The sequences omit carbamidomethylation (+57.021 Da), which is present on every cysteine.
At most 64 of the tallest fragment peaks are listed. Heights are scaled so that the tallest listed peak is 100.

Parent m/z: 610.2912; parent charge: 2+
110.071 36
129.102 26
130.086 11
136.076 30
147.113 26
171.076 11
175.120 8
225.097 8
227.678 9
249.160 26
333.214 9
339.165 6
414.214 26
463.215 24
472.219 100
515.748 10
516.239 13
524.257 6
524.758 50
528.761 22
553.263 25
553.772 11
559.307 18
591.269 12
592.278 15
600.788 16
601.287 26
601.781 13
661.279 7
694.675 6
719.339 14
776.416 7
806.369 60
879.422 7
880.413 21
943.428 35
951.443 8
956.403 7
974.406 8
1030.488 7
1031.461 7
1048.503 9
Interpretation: YLHSCPESVK, probability 99%
Matched intensity: 67% | Backbone bonds with an ion: 8 of 9 | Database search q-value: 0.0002 | Protein's organism: Homo sapiens | Observed mass: 1218.568 Da
Fragment annotation:
472.219 → y8 2+
806.369 → y7
110.071 → immonium H
943.428 → y8
136.076 → immonium Y
601.287 → parent-H2O 2+
414.214 → b3
129.102 → y1-H2O
249.160 → a2
147.113 → y1
463.215 → y8-H2O 2+
528.761 → y9 2+
559.307 → y5
719.339 → y6
601.781 → parent-NH3 2+
130.086 → y1-NH3
333.214 → y3
974.406 → b8
225.097 → internal HS
661.279 → b5
956.403 → b8-H2O

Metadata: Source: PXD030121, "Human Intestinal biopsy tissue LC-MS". Sample from Homo sapiens. Experimental condition: material: colon biopsy tissue; clinical group: severe ulcerative colitis; treatment: none (no infliximab history). Proteins were proteolysed with trypsin. Instrument = Orbitrap Exploris 480; fragmentation = HCD.